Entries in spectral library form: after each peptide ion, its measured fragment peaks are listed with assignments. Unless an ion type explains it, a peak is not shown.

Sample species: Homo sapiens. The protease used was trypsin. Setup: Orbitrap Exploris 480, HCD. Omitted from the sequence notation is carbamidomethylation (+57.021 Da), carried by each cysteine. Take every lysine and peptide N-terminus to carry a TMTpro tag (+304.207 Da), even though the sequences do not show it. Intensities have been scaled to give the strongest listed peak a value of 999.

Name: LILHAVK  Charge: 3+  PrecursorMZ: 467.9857
- 110.0712   999 immonium H
- 181.1081   35 internal-HA-28
- 209.1031   61 internal-HA
- 223.1548   11 internal-LH-28
- 251.1502   20 internal-LH
- 305.2142   56 tag ion
- 322.1866   15 internal-LHA
- 379.7458   27 y4^2+
- 390.3032   65 a1
- 391.2660   77 b4^2+
- 418.2981   311 b1
- 426.7843   22 b5^2+
- 451.3194   189 y1
- 503.3869   36 a2
- 531.3819   402 b2
- 550.3878   141 y2
- 616.4709   36 a3
- 621.4248   147 y3
- 644.4659   409 b3
- 758.4836   32 y4
- 781.5248   15 b4
- 852.5649   10 b5
Reliability: 0.99

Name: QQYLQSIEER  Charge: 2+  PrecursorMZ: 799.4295
- 112.0868   123 immonium R-17
- 136.0755   217 immonium Y
- 158.0922   194 y1-17
- 175.1187   999 y1
- 287.1348   116 y2-17
- 304.1612   937 y2
- 305.2139   165 tag ion
- 311.1709   114 internal-LQS-18
- 329.1814   72 internal-LQS
- 405.2131   168 internal-QYL
- 405.2777   163 a1
- 416.1770   75 y3-17
- 433.2038   128 y3
- 433.2725   484 b1
- 533.3362   89 a2
- 546.2879   109 y4
- 561.3311   472 b2
- 633.3179   210 y5
- 696.3994   139 a3
- 724.3941   529 b3
- 744.3530   109 y6-17
- 761.3781   185 y6
- 790.9174   76 precursor-17^2+
- 837.4778   327 b4
- 874.4622   209 y7
- 965.5370   162 b5
- 1034.5574   124 b6-18
- 1037.5254   292 y8
- 1052.5684   133 b6
- 1148.5558   95 y9-17
- 1165.5817   310 y9
- 1294.6846   53 b8
Reliability: 0.99

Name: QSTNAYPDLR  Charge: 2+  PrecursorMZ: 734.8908
- 112.0870   50 immonium R-17
- 136.0757   59 immonium Y
- 157.1083   22 y1-18
- 158.0924   79 y1-17
- 175.1189   345 y1
- 271.1765   84 y2-17
- 288.2031   999 y2
- 305.2139   43 tag ion
- 326.1710   20 internal-PDL
- 374.1667   24 internal-STNA
- 386.2031   20 y3-17
- 405.2777   26 a1
- 433.2735   81 b1
- 483.2572   86 y4-17
- 500.2826   56 y4
- 520.3049   71 b2
- 621.3516   23 b3
- 663.3456   20 y5
- 778.4398   30 a5
- 806.4326   119 b5
- 848.4266   21 y7
- 941.5019   36 a6
- 949.4728   21 y8
- 969.4957   50 b6
- 1036.5065   48 y9
- 1164.5470   23 b8-17
- 1181.5757   47 b8
Reliability: 0.99

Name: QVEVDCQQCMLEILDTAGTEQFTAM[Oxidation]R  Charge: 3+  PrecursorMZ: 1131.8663
- 120.0807   93 immonium F
- 175.1188   318 y1
- 217.1365   93 internal-ML-28
- 243.1336   221 internal-LE
- 245.1316   79 internal-ML
- 257.1245   140 internal-QQ
- 264.0834   81 internal-CM-28
- 276.0645   107 internal-DC
- 289.0964   264 internal-CQ
- 292.0782   155 internal-CM
- 305.2142   97 tag ion
- 404.1235   127 internal-DCQ
- 405.1616   110 internal-CML
- 417.1549   108 internal-CQQ
- 430.2401   130 y4-64
- 433.2726   367 b1
- 494.2375   88 y4
- 532.1833   93 internal-DCQQ
- 532.3408   403 b2
- 534.2031   77 internal-CMLE
- 577.3087   113 y5-64
- 641.3073   84 y5
- 661.3835   913 b3
- 705.3674   117 y6-64
- 732.4545   81 a4
- 760.4520   999 b4
- 834.4109   120 y7-64
- 875.4789   798 b5
- 935.4561   156 y8-64
- 992.4791   572 y9-64
- 1007.5150   101 a6
- 1035.5105   445 b6
- 1056.4778   234 y9
- 1063.5164   246 y10-64
- 1163.5677   449 b7
- 1164.5664   495 y11-64
- 1279.5912   418 y12-64
- 1291.6293   286 b8
- 1343.5918   102 y12
- 1392.6746   306 y13-64
- 1451.6547   82 b9
- 1505.7678   114 y14-64
- 1634.7972   77 y15-64
Reliability: 0.99